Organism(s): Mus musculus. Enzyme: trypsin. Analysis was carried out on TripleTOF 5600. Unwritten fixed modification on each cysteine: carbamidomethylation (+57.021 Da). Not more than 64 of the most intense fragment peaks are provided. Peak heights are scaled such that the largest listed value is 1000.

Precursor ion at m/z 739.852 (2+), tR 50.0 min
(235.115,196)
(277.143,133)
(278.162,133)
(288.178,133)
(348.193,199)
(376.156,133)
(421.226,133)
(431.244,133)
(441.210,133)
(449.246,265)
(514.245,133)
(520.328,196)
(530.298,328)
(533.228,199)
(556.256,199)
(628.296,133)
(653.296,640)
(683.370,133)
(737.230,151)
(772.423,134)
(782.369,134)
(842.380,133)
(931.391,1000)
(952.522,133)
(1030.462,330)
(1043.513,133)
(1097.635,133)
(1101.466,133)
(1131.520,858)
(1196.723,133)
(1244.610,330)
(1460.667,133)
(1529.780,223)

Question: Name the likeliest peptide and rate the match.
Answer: AYLTVYDPDYMK, 0.99

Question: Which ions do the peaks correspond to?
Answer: b3 = 348.193 | y6-NH3++ = 376.156 | y3 = 441.210 | b4 = 449.246 | b5-H2O = 530.298 | y4 = 556.256 | y5 = 653.296 | y7 = 931.391 | y8 = 1030.462 | y9 = 1131.520 | y10 = 1244.610